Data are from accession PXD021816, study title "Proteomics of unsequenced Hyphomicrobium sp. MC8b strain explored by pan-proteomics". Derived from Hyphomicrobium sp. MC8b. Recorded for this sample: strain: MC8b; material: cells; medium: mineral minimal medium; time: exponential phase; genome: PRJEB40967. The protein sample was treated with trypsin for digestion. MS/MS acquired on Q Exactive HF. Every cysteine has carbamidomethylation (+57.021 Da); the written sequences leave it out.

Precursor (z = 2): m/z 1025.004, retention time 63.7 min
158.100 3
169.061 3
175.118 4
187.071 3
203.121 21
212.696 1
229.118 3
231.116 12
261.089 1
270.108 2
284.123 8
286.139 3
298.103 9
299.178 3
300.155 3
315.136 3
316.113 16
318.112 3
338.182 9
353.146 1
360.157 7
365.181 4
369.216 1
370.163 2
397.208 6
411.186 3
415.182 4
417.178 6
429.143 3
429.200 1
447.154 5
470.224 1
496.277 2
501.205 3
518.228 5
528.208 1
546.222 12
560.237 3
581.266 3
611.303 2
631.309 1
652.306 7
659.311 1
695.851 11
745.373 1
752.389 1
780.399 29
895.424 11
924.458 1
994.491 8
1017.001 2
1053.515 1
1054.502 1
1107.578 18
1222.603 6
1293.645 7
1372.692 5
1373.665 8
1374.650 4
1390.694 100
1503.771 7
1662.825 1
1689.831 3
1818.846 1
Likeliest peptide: MVEGEIPADLVDKANEYR
Match confidence: 99%
Monoisotopic mass: 2047.9885 Da
Explained intensity: 87%
Precursor neutral mass: 2047.993 Da
Stretches of unproven order: M1-V2, N15-E16
Labelled peaks: 175.118: y1, 338.182: y2, 581.266: y4, 652.306: y5, 780.399: y6, 895.424: y7, 994.491: y8, 1107.578: y9, 1222.603: y10, 1293.645: y11, 1390.694: y12, 695.851: y12 2+, 1503.771: y13, 752.389: y13 2+, 1689.831: y15, 231.116: b2, 360.157: b3, 417.178: b4, 546.222: b5, 659.311: b6, 1372.692: y12-H2O, 1373.665: y12-NH3, 528.208: b5-H2O, 203.121: a2, 518.228: a5, 631.309: a6, 169.061: EG-H2O internal, 187.071: EG internal, 229.118: VE internal, 284.123: PAD internal, 286.139: VEG internal, 298.103: EGE-H2O internal, 300.155: GEI internal, 316.113: EGE internal, 397.208: GEIP internal, 415.182: VEGE internal, 429.200: EGEI internal, 496.277: PADLV internal, 611.303: PADLVD internal